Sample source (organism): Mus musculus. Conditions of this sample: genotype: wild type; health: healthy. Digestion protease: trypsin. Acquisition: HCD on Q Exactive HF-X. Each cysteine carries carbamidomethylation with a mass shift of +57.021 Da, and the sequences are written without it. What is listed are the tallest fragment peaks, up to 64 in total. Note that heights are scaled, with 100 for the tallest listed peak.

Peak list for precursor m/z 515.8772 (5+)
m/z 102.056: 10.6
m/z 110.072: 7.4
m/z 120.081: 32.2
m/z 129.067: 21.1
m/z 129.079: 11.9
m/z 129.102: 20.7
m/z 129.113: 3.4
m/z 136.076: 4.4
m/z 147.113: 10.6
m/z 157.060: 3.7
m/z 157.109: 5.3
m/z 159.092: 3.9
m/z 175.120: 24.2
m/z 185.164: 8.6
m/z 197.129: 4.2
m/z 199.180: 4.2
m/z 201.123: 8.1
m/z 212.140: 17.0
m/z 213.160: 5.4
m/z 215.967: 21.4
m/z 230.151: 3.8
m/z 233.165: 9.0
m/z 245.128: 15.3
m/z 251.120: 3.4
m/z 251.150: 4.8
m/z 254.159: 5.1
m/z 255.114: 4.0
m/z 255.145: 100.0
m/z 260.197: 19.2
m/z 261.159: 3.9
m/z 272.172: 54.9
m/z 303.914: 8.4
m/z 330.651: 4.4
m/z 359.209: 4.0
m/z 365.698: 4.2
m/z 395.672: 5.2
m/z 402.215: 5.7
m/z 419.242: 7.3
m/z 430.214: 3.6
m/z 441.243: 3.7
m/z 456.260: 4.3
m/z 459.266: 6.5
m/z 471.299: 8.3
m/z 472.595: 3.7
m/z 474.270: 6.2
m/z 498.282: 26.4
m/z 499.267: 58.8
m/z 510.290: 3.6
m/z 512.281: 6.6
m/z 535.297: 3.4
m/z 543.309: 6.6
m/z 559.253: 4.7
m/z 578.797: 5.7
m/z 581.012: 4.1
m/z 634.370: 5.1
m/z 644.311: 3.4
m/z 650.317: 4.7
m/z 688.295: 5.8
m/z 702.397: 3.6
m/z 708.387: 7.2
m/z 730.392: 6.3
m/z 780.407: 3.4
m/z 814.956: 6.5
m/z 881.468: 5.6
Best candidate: SDKNNEFIVIHNGIITNYKDLK
Conf.: very likely
Monoisotopic mass: 2574.3442 Da | Cleavages seen: 9 of 21 | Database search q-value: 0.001 | Protein match: Glutamine--fructose-6-phosphate aminotransferase [isomerizing] 1 (Gfpt1, P47856)
Annotated peaks: 102.056 Imm-E | 110.072 Imm-H | 120.081 Imm-F | 129.102 y1-H2O+ | 136.076 Imm-Y | 147.113 y1+ | 260.197 y2+ | 441.243 y7++ | 472.595 y12+++ | 510.290 y13+++ | 512.281 p-H2O^5 | 543.309 y14+++ | 559.253 b5+ | 581.012 y15+++ | 688.295 b6+ | 708.387 y12++ | 881.468 y7+